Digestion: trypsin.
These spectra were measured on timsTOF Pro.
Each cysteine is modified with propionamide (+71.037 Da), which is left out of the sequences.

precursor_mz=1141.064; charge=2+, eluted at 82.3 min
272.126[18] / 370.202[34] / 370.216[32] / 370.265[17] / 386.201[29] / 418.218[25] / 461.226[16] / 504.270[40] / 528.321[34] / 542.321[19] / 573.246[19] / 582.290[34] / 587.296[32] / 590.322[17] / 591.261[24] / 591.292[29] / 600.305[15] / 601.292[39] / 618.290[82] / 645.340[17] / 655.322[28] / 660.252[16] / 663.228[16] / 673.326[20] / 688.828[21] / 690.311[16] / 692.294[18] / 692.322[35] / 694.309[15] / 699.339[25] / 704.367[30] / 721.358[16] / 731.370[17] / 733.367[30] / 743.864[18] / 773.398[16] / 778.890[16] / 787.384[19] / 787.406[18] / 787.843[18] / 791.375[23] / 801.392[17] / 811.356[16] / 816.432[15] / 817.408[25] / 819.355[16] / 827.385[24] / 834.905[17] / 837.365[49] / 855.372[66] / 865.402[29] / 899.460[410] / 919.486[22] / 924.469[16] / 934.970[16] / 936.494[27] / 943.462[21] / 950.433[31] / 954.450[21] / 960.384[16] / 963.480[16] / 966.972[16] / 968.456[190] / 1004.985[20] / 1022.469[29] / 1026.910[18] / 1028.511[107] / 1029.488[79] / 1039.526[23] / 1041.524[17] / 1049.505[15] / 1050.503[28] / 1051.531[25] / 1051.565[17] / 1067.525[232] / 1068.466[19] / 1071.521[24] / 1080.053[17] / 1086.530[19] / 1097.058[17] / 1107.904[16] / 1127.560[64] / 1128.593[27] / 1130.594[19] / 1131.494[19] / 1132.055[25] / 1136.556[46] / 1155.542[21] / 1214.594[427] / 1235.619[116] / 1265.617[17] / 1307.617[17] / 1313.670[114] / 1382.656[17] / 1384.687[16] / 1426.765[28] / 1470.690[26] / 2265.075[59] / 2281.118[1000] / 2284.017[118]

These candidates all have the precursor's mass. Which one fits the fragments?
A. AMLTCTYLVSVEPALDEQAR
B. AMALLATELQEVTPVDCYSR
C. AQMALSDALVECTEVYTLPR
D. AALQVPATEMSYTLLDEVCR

A, that is, AMLTCTYLVSVEPALDEQAR.

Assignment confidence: very high
What each peak is:
2281.12 precursor
1214.59 y_11
899.46 y_8
1067.53 b_9
968.46 b_8
1235.62 b_11-H2O
1313.67 y_12
1028.51 y_9
618.29 y_5
855.37 b_7
1127.56 y_10
837.37 b_7-H2O
1136.56 b_10-H2O
692.32 b_6
950.43 b_8-H2O
1426.77 y_13
1132.06 precursor-H2O(2+)
591.26 b_5
1039.53 a_9
573.25 b_5-H2O
731.37 y_6
1382.66 b_12
1049.51 b_9-H2O